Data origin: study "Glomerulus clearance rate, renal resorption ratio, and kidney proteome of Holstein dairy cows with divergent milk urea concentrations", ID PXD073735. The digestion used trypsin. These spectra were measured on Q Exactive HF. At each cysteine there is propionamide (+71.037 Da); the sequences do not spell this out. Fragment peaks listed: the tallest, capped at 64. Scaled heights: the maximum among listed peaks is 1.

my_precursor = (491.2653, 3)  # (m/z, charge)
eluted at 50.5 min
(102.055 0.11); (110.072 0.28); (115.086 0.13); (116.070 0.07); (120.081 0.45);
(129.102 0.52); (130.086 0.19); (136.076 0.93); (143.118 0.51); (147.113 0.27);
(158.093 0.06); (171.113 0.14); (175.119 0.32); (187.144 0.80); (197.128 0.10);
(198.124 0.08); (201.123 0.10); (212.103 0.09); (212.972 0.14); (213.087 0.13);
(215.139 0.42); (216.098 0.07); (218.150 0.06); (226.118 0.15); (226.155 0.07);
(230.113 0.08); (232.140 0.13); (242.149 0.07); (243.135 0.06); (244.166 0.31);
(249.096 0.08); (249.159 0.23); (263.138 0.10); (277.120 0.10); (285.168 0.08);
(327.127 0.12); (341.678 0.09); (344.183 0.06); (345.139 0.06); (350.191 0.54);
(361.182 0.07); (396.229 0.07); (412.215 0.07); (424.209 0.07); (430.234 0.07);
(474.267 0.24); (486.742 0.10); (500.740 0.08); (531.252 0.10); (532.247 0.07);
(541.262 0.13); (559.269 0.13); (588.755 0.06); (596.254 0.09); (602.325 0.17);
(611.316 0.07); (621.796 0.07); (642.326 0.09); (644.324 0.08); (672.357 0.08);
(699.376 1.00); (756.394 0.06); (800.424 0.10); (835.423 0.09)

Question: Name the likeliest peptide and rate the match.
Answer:
* TLESQLTPQAVER: confident

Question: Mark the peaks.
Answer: 699.376 [y6]; 187.144 [a2]; 350.191 [y6^2]; 215.139 [b2]; 175.119 [y1]; 474.267 [y4]; 602.325 [y5]; 541.262 [b5-18]; 559.269 [b5]; 327.127 [int. ESQ-18]; 102.055 [E immonium]; 197.128 [b2-18]; 800.424 [y7]; 341.678 [y6-17^2]; 672.357 [b6]; 344.183 [b3]; 345.139 [int. ESQ]; 158.093 [y1-17]

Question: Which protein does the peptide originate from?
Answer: Serpin family D member 1 (SERPIND1, F6R4P6), residues 435 to 447.

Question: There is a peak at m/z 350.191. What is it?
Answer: The ion y6^2 accounts for m/z 350.191: the last 6 residues (PQAVER), charge 2+.